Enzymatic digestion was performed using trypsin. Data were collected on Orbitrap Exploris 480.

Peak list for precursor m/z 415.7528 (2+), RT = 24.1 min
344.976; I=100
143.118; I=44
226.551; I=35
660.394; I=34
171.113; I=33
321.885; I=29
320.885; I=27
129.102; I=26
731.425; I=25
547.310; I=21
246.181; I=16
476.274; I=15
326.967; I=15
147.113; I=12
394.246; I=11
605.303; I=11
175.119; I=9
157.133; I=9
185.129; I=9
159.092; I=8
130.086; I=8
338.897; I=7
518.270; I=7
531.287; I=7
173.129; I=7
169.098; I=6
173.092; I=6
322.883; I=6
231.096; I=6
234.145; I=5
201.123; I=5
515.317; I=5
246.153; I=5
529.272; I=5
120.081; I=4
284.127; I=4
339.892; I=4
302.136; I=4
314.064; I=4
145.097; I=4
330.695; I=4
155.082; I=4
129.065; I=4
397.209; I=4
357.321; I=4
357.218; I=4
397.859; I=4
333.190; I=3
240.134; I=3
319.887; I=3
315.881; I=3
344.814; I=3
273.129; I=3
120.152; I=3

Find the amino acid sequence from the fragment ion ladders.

From precursor m/z 415.7528 and charge 2+, the neutral mass comes to 829.491 Da.

y series, read from the C-terminus, beginning at water plus a proton (19.018):
y1 147.113: +128.095 = K
y2 246.181: +99.068 = V
y4 476.274: +230.093 = tentatively E + T, or M + V, order unknown
y5 547.310: +71.036 = A
y6 660.394: +113.084 = L/I
y7 731.425: +71.031 = A
Gap from the last y ion to MH+: 99.07 = V

Partial sequence: VALA<gap 230.093>VK. Each L may be isoleucine.

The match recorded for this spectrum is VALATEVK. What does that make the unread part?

The gap of 230.093 is TE, calculated 230.090.
Its calculated mass is 829.491 Da, and the precursor gives 829.491.

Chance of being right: 0.98
Fragment assignments: 129.102 -> y1-18, 130.086 -> y1-17, 143.118 -> a2, 147.113 -> y1, 171.113 -> b2, 246.181 -> y2, 284.127 -> internal ATE-18, 302.136 -> internal ATE, 330.695 -> y6^2, 357.218 -> y3-18, 476.274 -> y4, 547.310 -> y5, 660.394 -> y6, 731.425 -> y7